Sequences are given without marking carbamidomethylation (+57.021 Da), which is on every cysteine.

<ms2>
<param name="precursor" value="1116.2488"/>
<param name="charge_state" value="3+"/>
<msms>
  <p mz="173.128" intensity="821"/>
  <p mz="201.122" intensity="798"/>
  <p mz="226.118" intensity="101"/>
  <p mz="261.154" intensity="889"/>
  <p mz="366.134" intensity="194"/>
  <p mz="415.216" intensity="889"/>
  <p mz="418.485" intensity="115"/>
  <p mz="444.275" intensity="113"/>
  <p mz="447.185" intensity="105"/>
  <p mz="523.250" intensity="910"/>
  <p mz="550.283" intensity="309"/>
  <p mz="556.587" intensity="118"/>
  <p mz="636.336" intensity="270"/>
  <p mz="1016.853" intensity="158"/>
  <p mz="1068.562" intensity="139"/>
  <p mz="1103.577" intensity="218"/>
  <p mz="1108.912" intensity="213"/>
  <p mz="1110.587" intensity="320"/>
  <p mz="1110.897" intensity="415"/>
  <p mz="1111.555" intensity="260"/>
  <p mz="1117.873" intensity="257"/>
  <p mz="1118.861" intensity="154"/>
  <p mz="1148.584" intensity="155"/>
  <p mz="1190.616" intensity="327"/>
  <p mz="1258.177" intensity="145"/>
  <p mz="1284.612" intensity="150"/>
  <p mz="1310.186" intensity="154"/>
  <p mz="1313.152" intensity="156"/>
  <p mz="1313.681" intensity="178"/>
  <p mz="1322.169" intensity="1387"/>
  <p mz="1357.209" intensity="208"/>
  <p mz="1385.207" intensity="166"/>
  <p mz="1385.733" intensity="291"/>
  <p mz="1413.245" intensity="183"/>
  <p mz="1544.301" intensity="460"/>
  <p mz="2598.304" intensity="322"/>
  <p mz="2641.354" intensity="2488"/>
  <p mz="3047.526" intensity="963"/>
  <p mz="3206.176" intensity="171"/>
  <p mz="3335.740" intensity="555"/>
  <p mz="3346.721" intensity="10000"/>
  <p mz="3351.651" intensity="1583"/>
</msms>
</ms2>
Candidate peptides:
  SIVDYKPNLDLLEQQHQLIQEALIFDNK + a sodium ion in place of a proton (+21.982 Da) (site open): weak
Explained peaks: a(2) at 173.128; b(2) at 201.122; y(2) at 261.154; b(4) at 415.216; y(4) at 523.250; y(5) at 636.336; b(22) at 2598.304; y(22) at 2641.354; y(25) at 3047.526; prec at 3346.721

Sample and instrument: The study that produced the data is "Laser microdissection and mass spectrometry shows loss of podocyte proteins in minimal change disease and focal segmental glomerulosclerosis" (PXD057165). The biological material was derived from Homo sapiens. Sample conditions: material: kidney glomeruli (laser-microdissected, FFPE biopsy); clinical group: membranous nephropathy. Proteolytic enzyme: trypsin. Mass spectrometer: Q Exactive.